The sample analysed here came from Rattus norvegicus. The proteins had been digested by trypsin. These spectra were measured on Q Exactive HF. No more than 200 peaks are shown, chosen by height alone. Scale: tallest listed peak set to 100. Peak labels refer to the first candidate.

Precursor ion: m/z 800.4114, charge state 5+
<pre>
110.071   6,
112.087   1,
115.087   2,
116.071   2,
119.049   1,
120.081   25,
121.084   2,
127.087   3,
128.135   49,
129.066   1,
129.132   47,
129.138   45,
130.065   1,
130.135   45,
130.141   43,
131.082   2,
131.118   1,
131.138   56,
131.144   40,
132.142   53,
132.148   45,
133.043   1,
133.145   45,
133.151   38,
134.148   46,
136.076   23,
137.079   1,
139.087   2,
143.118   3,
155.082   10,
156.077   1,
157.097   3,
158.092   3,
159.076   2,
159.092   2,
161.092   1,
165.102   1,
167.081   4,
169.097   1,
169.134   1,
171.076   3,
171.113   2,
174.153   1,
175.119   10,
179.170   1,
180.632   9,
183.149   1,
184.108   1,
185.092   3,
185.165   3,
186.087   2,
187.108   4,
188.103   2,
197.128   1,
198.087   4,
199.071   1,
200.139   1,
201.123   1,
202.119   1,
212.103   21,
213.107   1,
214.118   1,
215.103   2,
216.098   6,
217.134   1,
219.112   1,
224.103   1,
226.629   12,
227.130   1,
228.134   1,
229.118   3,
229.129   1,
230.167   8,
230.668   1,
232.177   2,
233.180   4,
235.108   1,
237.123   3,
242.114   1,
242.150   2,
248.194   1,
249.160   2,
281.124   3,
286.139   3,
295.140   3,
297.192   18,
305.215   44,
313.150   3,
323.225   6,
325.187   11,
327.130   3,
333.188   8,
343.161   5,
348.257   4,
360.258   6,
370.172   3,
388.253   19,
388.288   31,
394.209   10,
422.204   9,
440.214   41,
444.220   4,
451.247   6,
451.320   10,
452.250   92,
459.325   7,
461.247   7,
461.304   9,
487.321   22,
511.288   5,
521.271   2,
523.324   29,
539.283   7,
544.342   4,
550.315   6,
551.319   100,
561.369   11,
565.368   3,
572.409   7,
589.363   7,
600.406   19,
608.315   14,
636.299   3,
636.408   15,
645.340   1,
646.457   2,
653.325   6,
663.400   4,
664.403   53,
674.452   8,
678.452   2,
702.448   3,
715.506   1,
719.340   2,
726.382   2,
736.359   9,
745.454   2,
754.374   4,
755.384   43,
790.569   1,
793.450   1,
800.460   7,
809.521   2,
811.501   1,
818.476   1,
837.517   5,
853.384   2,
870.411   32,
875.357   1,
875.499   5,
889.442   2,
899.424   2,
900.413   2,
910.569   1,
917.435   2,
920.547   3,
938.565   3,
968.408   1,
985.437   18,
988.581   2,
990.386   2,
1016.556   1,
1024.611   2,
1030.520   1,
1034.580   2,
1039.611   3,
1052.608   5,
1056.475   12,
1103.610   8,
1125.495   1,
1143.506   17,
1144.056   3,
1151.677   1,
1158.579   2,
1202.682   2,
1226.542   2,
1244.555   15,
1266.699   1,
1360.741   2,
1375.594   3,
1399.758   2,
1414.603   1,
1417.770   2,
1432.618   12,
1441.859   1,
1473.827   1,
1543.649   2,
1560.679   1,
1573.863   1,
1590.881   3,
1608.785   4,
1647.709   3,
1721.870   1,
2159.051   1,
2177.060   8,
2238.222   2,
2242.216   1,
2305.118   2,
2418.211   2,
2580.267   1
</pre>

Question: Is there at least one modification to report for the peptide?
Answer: Yes, it is modified: a TMTpro tag on the N-terminus, oxidation on M1 and a TMTpro tag on K15.

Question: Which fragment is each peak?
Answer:
  175.119 y1
  333.188 y3
  461.247 y4
  608.315 y5
  755.384 y6
  870.411 y7
  985.437 y8
  1056.475 y9
  1143.506 y10
  1244.555 y11
  1375.594 y12
  1432.618 y13
  1560.679 y14
  1647.709 y15
  2177.060 y17
  2305.118 y18
  2418.211 y19
  452.250 b1
  551.319 b2
  664.403 b3
  818.476 b5
  875.499 b6
  988.581 b7
  1103.610 b8
  1202.682 b9
  1417.770 b11
  158.092 y1-NH3
  444.220 y4-NH3
  853.384 y7-NH3
  968.408 y8-NH3
  1125.495 y10-H2O
  1226.542 y11-H2O
  1414.603 y13-H2O
  1543.649 y14-NH3
  2159.051 y17-H2O
  1144.056 y18-H2O 2+
  487.321 b2-CH4SO
  600.406 b3-CH4SO
  811.501 b6-CH4SO
  1039.611 b8-CH4SO
  1399.758 b11-H2O
  523.324 a2
  636.408 a3
  127.087 PG-CO internal
  131.082 SA-CO internal
  143.118 GI-CO internal
  155.082 PG internal
  157.097 PS-CO internal
  159.076 SA internal
  167.081 PS-H2O internal
  171.113 GI internal
  185.092 PS internal
  186.087 QG internal
  187.108 DV-CO internal
  188.103 NT-CO internal
  198.087 NT-H2O internal
  201.123 ID-CO internal
  212.103 PGG internal
  214.118 VN internal
  215.103 DV internal
  216.098 NT internal
  228.134 GGI internal
  229.118 ID internal
  242.150 LQ internal
  286.139 GID internal
  295.140 PSQ-H2O internal
  313.150 PSQ internal
  325.187 IPGG internal
  343.161 GGID internal
  370.172 PSQG internal
  440.214 PGGID internal
  539.283 PGGIDV internal
  561.369 QK[TMTpro] internal
  674.452 LQK[TMTpro] internal
  745.454 QK[TMTpro]PS internal
  837.517 YLQK[TMTpro] internal
  112.087 immonium R-NH3
  120.081 immonium F
  136.076 immonium Y
  305.215 whole tag
  128.135 tag reporter
  129.132 tag reporter
  129.138 tag reporter
  130.135 tag reporter
  130.141 tag reporter
  131.138 tag reporter
  131.144 tag reporter
  132.142 tag reporter
  132.148 tag reporter
  133.145 tag reporter
  133.151 tag reporter
  134.148 tag reporter
  121.084 immonium F isotope
  137.079 immonium Y isotope
  213.107 PGG internal isotope

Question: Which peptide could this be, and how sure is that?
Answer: {"[TMTpro]-M[Oxidation]VIPGGIDVNTYLQK[TMTpro]PSQGMTSADDFFQGTR": "99%"}

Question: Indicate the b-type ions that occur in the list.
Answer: b1, b2, b3, b5, b6, b7, b8, b9 and b11.

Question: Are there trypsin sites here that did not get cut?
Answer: No.

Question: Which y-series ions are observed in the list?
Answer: y1, y3, y4, y5, y6, y7, y8, y9, y10, y11, y12, y13, y14, y15, y17, y18 and y19.

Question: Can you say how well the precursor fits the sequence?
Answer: The expected m/z is 800.4115, making the error -0.1 ppm.